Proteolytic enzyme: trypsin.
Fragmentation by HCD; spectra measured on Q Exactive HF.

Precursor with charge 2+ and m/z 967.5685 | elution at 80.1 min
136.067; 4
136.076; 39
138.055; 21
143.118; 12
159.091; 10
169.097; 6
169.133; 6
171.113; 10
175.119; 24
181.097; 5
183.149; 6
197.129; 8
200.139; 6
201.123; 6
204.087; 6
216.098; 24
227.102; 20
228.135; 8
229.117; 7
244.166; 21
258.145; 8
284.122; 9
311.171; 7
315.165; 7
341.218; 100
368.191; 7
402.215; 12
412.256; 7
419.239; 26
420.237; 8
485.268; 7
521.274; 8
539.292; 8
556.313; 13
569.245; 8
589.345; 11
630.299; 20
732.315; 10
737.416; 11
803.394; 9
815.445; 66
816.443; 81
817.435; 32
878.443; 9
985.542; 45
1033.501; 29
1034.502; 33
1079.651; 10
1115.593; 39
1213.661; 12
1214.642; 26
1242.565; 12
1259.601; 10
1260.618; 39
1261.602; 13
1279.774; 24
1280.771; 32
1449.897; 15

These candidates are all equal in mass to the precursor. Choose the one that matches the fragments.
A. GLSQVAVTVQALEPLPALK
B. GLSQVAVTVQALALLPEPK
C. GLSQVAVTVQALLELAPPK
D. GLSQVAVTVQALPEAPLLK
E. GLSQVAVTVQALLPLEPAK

Selected: C, GLSQVAVTVQALLELAPPK.

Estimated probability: 99%
Fragment ions: a2 (143.118), b2 (171.113), y2 (244.166), b3 (258.145), internal SQV (315.165), y3 (341.218), b4-H2O (368.191), y4 (412.256), b5 (485.268), b6-NH3 (539.292), b6 (556.313), y10 (1079.651), y12 (1279.774), b13 (1280.771)